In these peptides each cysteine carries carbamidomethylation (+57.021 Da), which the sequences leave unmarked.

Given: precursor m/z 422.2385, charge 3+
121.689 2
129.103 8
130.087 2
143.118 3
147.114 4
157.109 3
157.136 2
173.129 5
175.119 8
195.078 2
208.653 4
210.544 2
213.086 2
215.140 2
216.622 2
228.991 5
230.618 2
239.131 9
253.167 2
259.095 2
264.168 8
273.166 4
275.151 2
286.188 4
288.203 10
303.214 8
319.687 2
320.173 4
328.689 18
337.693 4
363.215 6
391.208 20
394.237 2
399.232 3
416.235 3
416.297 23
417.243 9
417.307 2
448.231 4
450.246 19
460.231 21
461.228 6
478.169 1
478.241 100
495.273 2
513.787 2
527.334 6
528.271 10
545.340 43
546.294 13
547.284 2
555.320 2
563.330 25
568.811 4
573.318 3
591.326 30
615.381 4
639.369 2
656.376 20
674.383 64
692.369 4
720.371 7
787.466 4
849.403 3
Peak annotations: 129.103: y1-H2O, 130.087: y1-NH3, 147.114: y1, 208.653: y3²⁺, 230.618: b4-H2O²⁺, 264.168: y4-H2O²⁺, 286.188: y2-NH3, 303.214: y2, 320.173: b2, 328.689: y5-H2O²⁺, 337.693: y5²⁺, 363.215: a3, 391.208: b3, 394.237: y6²⁺, 399.232: EIR internal, 416.235: prec-H2O³⁺, 416.297: y3, 450.246: a4, 460.231: b4-H2O, 478.241: b4, 527.334: y4-H2O, 545.340: y4, 546.294: y9-NH3²⁺, 563.330: a5, 573.318: b5-H2O, 591.326: b5, 656.376: y5-H2O, 674.383: y5, 692.369: a6, 720.371: b6, 787.466: y6, 849.403: b7
Peptide call: RYASIEEIRK 99%
Formula: C55H93N17O17 | Calculated mass: 1263.6935 Da | Matched intensity: 80% | Backbone bonds with an ion: 8 of 9 | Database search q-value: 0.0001 | Residues the ladder does not order: R1-Y2

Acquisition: Peptides were produced with trypsin as the protease. MS2 spectra: HCD, acquired on Orbitrap Exploris 480.